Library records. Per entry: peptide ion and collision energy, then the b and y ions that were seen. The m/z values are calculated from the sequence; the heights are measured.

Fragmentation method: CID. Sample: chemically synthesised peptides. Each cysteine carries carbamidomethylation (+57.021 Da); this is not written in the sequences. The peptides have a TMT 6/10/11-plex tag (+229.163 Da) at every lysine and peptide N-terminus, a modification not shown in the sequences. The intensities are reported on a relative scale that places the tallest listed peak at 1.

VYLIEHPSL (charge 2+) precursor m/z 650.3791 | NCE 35
219.134:0.040 = y2
316.187:0.510 = y3
329.239:0.030 = b1
453.246:0.050 = y4
492.789:0.900 = b6++
541.316:0.130 = b7++
582.288:0.030 = y5
584.832:0.420 = b8++
605.386:0.100 = b3
695.372:0.020 = y6
718.470:0.180 = b4
808.456:0.010 = y7
847.513:0.730 = b5
971.520:0.030 = y8
984.572:1.000 = b6

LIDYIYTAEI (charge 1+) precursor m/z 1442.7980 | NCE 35
456.338:0.040 = b2
571.365:0.500 = b3
734.429:0.410 = b4
847.513:0.680 = b5
1010.576:0.590 = b6
1111.624:0.410 = b7
1182.661:0.380 = b8
1311.703:1.000 = b9

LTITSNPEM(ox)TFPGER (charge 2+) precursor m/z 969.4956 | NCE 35
343.254:0.250 = b1
444.302:0.500 = b2
458.236:0.500 = y4
557.386:0.500 = b3
658.434:0.500 = b4
745.466:0.250 = b5
859.509:1.000 = b6
1079.483:0.500 = y9
1085.604:0.500 = b8
1280.558:0.250 = y11
1381.605:0.500 = y12
1480.755:0.500 = b11
1595.737:0.500 = y14

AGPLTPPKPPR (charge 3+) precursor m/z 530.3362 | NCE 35
175.119:0.040 = y1
272.172:0.020 = y2
301.207:0.110 = b1
358.229:0.210 = b2
363.745:0.020 = y4++
369.224:0.230 = y3
412.271:0.090 = y5++
455.282:0.060 = b3
460.798:1.000 = y6++
511.321:0.130 = y7++
567.863:0.030 = y8++
568.366:0.300 = b4
610.892:0.530 = b8++
616.390:0.180 = y9++
644.901:0.270 = y10++
659.418:0.030 = b9++
669.413:0.600 = b5
707.945:0.130 = b10++
726.482:0.030 = y4
766.466:0.020 = b6
823.535:0.200 = y5
863.519:0.010 = b7
920.588:0.350 = y6
1021.636:0.040 = y7
1134.720:0.010 = y8

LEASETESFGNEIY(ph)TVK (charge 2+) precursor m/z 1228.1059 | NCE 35
343.254:0.040 = b1
376.276:0.440 = y1
472.297:0.250 = b2
475.344:0.150 = y2
543.334:0.280 = b3
576.392:0.320 = y3
630.366:0.240 = b4
733.860:0.010 = y10++
759.409:0.540 = b5
798.381:0.010 = y11++
819.422:0.410 = y4
860.456:0.250 = b6
913.427:0.030 = y13++
932.506:0.360 = y5
956.943:0.020 = y14++
989.499:1.000 = b7
992.461:0.080 = y15++
1056.982:0.020 = y16++
1061.548:0.090 = y6
1076.531:0.370 = b8
1175.591:0.460 = y7
1232.613:0.060 = y8
1280.621:0.160 = b10
1379.681:0.200 = y9
1394.664:0.190 = b11
1466.713:0.620 = y10
1523.706:0.230 = b12
1595.756:0.030 = y11
1636.790:0.250 = b13
1696.803:0.230 = y12
1825.846:0.060 = y13
1879.820:0.110 = b14
1912.878:0.090 = y14
1980.868:0.030 = b15
1983.915:0.080 = y15

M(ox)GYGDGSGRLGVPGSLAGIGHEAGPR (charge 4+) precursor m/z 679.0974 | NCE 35
329.193:0.030 = y3
333.670:0.091 = y6++
362.180:0.061 = y7++
400.230:0.151 = y4
418.722:0.061 = y8++
447.233:0.091 = y9++
473.256:0.061 = y15+++
482.752:0.091 = y10++
529.273:0.121 = y5
529.958:0.030 = y17+++
563.761:0.061 = b9++
582.810:0.061 = y12++
597.290:0.061 = b3
600.999:0.030 = y19+++
611.320:0.061 = y13++
620.303:0.061 = b10++
630.010:0.091 = y20+++
648.814:1.000 = b11++
654.312:0.212 = b4
659.847:0.182 = y14++
666.332:0.485 = y6
687.359:0.061 = y22+++
698.348:0.364 = b12++
706.366:0.061 = y23+++
709.381:0.030 = y15++
723.353:0.394 = y7
729.039:0.091 = b21+++
737.892:0.061 = y16++
746.874:0.121 = b13++
769.339:0.273 = b5
772.053:0.303 = b22+++
775.385:0.121 = b14++
779.728:0.061 = y25+++
794.434:0.061 = y17++
795.732:0.182 = b23+++
814.739:0.061 = b24+++
818.901:0.424 = b15++
826.360:0.061 = b6
836.437:0.061 = y8
847.090:0.061 = b25+++
875.443:0.091 = b16++
893.459:0.273 = y9
900.995:0.030 = y19++
910.962:0.121 = b17++
939.472:0.303 = b18++
964.496:0.121 = y10
996.015:0.061 = b19++
1024.525:0.121 = b20++

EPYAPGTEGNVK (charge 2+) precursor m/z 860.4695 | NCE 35
359.213:0.380 = b1
376.276:0.130 = y1
456.266:0.030 = b2
475.344:0.060 = y2
515.790:0.120 = y8++
551.309:0.060 = y9++
589.387:0.030 = y3
619.329:0.230 = b3
646.409:0.230 = y4
681.367:0.120 = y11++
690.366:0.620 = b4
775.451:0.060 = y5
787.419:0.020 = b5
844.440:0.020 = b6
876.499:0.040 = y6
933.520:0.060 = y7
945.488:0.030 = b7
1030.573:1.000 = y8
1074.531:0.080 = b8
1101.610:0.140 = y9
1131.552:0.010 = b9
1245.595:0.040 = b10
1264.673:0.030 = y10
1344.663:0.090 = b11
1361.726:0.570 = y11

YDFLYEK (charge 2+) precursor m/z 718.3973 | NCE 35
376.276:0.390 = y1
393.234:0.130 = b1
505.318:0.210 = y2
508.260:1.000 = b2
655.329:0.330 = b3
668.382:0.450 = y3
768.413:0.330 = b4
781.466:0.250 = y4
928.534:0.820 = y5
931.476:0.180 = b5
1043.561:0.260 = y6
1060.519:0.270 = b6

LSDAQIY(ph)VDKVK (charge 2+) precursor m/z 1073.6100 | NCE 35
343.254:0.030 = b1
376.276:0.280 = y1
430.286:0.040 = b2
475.344:0.060 = y2
545.313:0.570 = b3
616.350:0.100 = b4
645.367:0.030 = y6++
701.909:0.040 = y7++
744.409:0.210 = b5
765.938:0.020 = y8++
801.457:0.200 = y9++
832.602:1.000 = y3
836.442:0.110 = b10++
857.493:0.200 = b6
858.971:0.150 = y10++
885.976:0.150 = b11++
902.487:0.160 = y11++
947.629:0.200 = y4
1046.697:0.210 = y5
1100.523:0.080 = b7
1199.591:0.100 = b8
1289.727:0.140 = y6
1314.618:0.570 = b9
1402.811:0.030 = y7
1601.907:0.360 = y9
1671.876:0.040 = b10
1716.934:0.030 = y10
1770.944:0.190 = b11
1803.966:0.050 = y11

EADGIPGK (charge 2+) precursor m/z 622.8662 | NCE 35
322.221:0.020 = y4++
359.213:0.090 = b1
376.276:0.110 = y1
430.250:0.060 = b2
433.297:0.030 = y2
530.350:1.000 = y3
545.277:0.730 = b3
602.298:0.200 = b4
643.434:0.030 = y4
700.456:0.510 = y5
715.382:0.530 = b5
812.435:0.010 = b6
815.482:0.060 = y6
869.457:0.020 = b7
886.520:0.090 = y7

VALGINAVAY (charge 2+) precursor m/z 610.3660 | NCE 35
253.118:0.462 = y2
352.187:0.077 = y3
537.267:0.077 = y5
683.465:0.154 = b5
868.545:0.462 = b7
967.614:1.000 = b8
1038.651:0.077 = b9

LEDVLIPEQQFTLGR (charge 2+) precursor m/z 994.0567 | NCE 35
343.254:0.030 = b1
446.272:0.010 = y4
472.297:0.070 = b2
489.754:0.010 = y8++
587.324:0.530 = b3
593.341:0.010 = y5
686.392:0.240 = b4
721.399:0.010 = y6
799.476:0.560 = b5
849.458:0.120 = y7
912.560:0.720 = b6
978.500:0.010 = y8
1075.553:1.000 = y9
1138.656:0.040 = b8
1188.637:0.210 = y10
1266.714:0.010 = b9
1301.721:0.190 = y11
1394.773:0.010 = b10
1400.790:0.360 = y12
1515.817:0.090 = y13
1644.859:0.070 = y14
1812.995:0.020 = b14